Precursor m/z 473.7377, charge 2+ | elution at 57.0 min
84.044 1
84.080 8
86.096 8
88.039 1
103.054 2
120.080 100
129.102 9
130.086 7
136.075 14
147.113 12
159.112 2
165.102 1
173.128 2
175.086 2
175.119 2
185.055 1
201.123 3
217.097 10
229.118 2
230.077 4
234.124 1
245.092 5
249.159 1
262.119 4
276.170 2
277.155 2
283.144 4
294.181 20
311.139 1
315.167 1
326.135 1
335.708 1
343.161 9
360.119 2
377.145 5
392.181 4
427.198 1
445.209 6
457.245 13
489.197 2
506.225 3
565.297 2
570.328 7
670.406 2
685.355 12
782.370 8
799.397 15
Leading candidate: FNDLYFK [confident, 99%]
Mods: none | Elemental formula: C47H63N9O12 | Precursor mass error: +1.3 ppm | Protein match: Protein kinase domain-containing protein (KIW84_060781, A0A9D4W3U7) | Residues: 97-103 | Species: Pisum sativum | Observed mass: 945.461 Da
Annotation: imm(K-NH3) at 84.080 | imm(L/I) at 86.096 | imm(D) at 88.039 | imm(F) at 120.080 | y(1)-H2O+ at 129.102 | y(1)-NH3+ at 130.086 | imm(Y) at 136.075 | y(1)+ at 147.113 | internal DL-CO at 201.123 | internal DL at 229.118 | internal ND at 230.077 | a(2)+ at 234.124 | b(2)-NH3+ at 245.092 | b(2)+ at 262.119 | y(2)-H2O+ at 276.170 | y(2)-NH3+ at 277.155 | internal YF-CO at 283.144 | y(2)+ at 294.181 | internal YF at 311.139 | internal NDL at 343.161 | b(3)-NH3+ at 360.119 | b(3)+ at 377.145 | internal DLY at 392.181 | y(3)+ at 457.245 | internal NDLY at 506.225 | y(4)+ at 570.328 | y(5)+ at 685.355 | y(6)-NH3+ at 782.370 | y(6)+ at 799.397

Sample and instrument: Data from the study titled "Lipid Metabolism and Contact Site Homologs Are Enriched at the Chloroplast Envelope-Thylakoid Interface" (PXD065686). Sample origin: Lathyrus oleraceus. The sample: material: chloroplast membrane fraction; extract: sucrose gradient membrane fraction, in-gel tryptic digest. enzyme=trypsin. Instrument for these spectra: Orbitrap Eclipse.